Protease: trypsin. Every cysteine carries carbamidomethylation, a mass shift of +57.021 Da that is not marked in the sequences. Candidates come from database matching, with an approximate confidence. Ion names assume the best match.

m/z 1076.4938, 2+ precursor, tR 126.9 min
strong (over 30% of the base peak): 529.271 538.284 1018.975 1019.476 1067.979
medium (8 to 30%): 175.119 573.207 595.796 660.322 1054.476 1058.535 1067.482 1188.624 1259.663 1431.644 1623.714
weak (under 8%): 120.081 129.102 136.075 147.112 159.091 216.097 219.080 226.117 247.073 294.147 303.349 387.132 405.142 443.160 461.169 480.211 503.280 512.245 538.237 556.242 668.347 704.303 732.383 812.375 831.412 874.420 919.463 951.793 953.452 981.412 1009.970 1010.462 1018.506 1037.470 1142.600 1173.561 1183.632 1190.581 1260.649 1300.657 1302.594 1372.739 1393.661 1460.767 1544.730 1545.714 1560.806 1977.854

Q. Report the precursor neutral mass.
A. From (m/z − 1.00728) × 2 we get 2150.973 Da.

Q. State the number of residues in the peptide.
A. Peptide length = 17 residues.

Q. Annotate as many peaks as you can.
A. 136.075 imm. Y, 159.091 imm. W, 175.119 y1, 219.080 a2, 226.117 internal PQ, 247.073 b2, 387.132 b4-H2O, 405.142 b4, 512.245 y4-NH3, 529.271 y4, 538.284 y8(2+), 573.207 b5-H2O, 595.796 y9(2+), 660.322 y10(2+), 668.347 y5-NH3, 704.303 b6, 831.412 y6-NH3, 874.420 y13(2+), 953.452 y15(2+), 1009.970 y16-H2O(2+), 1010.462 y16-NH3(2+), 1018.975 y16(2+), 1019.476 y16(2+) 13C, 1058.535 y8-NH3, 1067.482 p-H2O(2+), 1067.979 p-NH3(2+), 1173.561 y9-NH3, 1190.581 y9, 1302.594 y10-NH3, 1431.644 y11-NH3, 1544.730 y12-NH3, 1623.714 b13, 1977.854 b16

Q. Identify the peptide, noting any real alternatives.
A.
* DMGTWLEEDNIYRPQER, firm, 99%

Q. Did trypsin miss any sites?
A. It has none.

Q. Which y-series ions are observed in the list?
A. y1, y4, y8, y9, y10, y13, y15 and y16.